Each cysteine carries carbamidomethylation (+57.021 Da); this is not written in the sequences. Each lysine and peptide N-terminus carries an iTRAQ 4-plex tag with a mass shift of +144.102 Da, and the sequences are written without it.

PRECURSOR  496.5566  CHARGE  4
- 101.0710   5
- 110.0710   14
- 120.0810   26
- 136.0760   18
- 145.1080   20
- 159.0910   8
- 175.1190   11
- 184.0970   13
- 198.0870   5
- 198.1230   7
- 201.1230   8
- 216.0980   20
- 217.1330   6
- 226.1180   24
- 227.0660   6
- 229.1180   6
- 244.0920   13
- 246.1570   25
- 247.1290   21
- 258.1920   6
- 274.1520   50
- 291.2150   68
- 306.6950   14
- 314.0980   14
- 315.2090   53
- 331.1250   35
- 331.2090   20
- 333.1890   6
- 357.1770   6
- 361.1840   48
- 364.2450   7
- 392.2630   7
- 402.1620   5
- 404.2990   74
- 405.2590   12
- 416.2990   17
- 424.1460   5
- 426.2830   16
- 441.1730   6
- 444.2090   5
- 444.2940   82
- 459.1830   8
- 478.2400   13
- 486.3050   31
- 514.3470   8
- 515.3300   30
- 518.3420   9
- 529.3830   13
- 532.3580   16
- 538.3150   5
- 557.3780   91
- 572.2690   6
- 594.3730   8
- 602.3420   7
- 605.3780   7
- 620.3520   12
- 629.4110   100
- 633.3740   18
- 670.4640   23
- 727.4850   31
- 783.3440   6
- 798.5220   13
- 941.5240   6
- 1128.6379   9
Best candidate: VSILIGASQDLIPQLK
Estimated probability: 99%
Modifications: only the fixed ones
Monoisotopic mass: 1982.2019 Da
Backbone bonds with an ion: 11 of 15
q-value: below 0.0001
Protein: Catechol O-methyltransferase (Comt, O88587)
Location: 155-170
Protein's organism: Mus musculus
Measured neutral mass: 1982.197 Da
Order not fixed by the main ion series: V1-S2, S8-D10
What each peak is: 629.4110 -> y4; 557.3780 -> b4; 444.2940 -> b3; 404.2990 -> y2; 291.2150 -> y1; 315.2090 -> y4++; 331.1250 -> int SQD; 727.4850 -> b6; 515.3300 -> y3-NH3; 226.1180 -> int PQ; 670.4640 -> b5; 145.1080 -> tag ion; 331.2090 -> b2; 216.0980 -> int SQ; 416.2990 -> a3; 426.2830 -> b3-H2O; 532.3580 -> y3; 306.6950 -> y4-NH3++; 798.5220 -> b7; 244.0920 -> int QD; 529.3830 -> a4; 620.3520 -> y10-NH3++; 1128.6379 -> b10; 514.3470 -> y3-H2O; 201.1230 -> int SI; 198.1230 -> int PQ-CO; 357.1770 -> int QDL; 229.1180 -> int DL; 402.1620 -> int ASQD; 198.0870 -> int SQ-H2O; 101.0710 -> Imm-Q; 444.2090 -> int SQDL

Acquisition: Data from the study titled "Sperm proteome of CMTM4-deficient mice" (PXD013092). The sample was obtained from Mus musculus. Recorded for this sample: material: sperm; itraq mix: Cmtm4 knockout and wild type. enzyme=trypsin. The data come from Q Exactive.